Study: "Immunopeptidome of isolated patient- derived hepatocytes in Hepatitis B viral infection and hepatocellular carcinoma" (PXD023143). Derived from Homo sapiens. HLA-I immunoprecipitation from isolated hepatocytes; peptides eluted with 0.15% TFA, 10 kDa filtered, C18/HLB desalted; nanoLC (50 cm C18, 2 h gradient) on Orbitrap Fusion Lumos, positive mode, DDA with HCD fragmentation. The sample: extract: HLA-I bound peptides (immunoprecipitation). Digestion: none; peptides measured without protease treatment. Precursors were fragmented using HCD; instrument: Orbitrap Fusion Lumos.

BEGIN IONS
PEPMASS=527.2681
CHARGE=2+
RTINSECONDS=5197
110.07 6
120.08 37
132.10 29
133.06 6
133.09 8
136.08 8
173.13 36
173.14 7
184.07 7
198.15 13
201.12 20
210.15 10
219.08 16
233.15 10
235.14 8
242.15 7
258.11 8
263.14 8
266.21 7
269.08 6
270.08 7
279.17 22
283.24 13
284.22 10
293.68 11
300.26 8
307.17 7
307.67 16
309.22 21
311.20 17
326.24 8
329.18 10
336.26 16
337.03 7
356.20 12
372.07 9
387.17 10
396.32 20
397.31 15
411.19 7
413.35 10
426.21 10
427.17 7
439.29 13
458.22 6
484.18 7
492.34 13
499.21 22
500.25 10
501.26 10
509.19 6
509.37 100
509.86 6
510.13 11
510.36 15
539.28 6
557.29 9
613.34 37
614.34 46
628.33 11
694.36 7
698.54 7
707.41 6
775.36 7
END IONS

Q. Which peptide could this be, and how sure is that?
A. SLQEVAM[Oxidation]FL
ID confidence: 99%
Not ruled out: none found

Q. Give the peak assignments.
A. 132.10 -> y1 | 279.17 -> y2 | 426.21 -> y3 | 201.12 -> b2 | 329.18 -> b3 | 458.22 -> b4 | 557.29 -> b5 | 628.33 -> b6 | 775.36 -> b7 | 539.28 -> b5-H2O | 173.13 -> a2 | 120.08 -> immonium F

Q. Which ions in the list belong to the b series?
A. b2, b3, b4, b5, b6 and b7.